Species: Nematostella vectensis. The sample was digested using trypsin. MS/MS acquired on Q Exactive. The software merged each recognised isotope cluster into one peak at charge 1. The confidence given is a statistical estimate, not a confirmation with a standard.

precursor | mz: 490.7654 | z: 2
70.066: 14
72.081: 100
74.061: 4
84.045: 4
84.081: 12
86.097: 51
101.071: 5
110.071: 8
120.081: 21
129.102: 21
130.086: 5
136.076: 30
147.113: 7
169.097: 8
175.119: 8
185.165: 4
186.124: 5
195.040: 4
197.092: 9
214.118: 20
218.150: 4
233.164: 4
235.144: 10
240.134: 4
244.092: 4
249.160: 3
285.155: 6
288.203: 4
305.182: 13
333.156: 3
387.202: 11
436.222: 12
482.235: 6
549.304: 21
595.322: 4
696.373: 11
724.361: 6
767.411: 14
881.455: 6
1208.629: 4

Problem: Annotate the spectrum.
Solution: 147.113 = y1 +K | 218.150 = y2 +A | 305.182 = y3 +S | 436.222 = y4 +M | 549.304 = y5 +L | 696.373 = y6 +F | 767.411 = y7 +A | 881.455 = y8 +N | 214.118 = b2 +VN | 285.155 = b3 +A | 129.102 = y1-18 | 130.086 = y1-17 | 197.092 = b2-17 | 186.124 = a2 | 333.156 = internal-NAF | 72.081 = imm(V) | 84.081 = imm(K-17) | 86.097 = imm(L/I) | 120.081 = imm(F)

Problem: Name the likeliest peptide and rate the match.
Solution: VNAFLMSAK (almost certain, 99%)

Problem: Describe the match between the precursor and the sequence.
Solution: Theory gives m/z 490.7653; the error is then +0.2 ppm.